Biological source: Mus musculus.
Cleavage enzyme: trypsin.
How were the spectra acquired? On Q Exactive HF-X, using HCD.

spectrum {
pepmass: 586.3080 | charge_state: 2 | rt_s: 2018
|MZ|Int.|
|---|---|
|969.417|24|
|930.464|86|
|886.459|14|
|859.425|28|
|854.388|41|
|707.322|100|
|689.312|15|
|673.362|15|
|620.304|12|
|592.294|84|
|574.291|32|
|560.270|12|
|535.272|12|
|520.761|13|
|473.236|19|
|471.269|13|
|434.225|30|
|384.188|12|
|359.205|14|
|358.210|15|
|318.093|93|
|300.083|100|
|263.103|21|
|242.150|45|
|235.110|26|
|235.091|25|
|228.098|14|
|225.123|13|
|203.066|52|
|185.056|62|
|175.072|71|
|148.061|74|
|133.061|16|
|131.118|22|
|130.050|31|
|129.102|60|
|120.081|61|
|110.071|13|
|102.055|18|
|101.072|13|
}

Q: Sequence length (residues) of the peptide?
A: Peptide length = 11 residues.

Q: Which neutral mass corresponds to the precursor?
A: Using (m/z − 1.00728) × 2, the mass is 1170.601 Da.

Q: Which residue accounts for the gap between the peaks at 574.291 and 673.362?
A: Peak-to-peak difference 99.071; matches valine (V), residue mass 99.068.

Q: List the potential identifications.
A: IQAGEVSQPSR (0.99)

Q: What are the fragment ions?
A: 359.205 (y(3)); 574.291 (y(5)); 673.362 (y(6)); 859.425 (y(8)); 930.464 (y(9)); 242.150 (b(2)); 520.761 (y(10)-H2O(2+)); 225.123 (b(2)-NH3); 101.072 (Imm-Q); 102.055 (Imm-E)

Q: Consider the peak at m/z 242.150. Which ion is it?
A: m/z 242.150 is labelled b(2), which refers to the first 2 residues (IQ), charge 1+.

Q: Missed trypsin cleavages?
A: No missed sites.

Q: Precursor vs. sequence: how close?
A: Taking 586.3069 as the calculated m/z, the error equals +1.8 ppm.

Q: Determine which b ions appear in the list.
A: b2.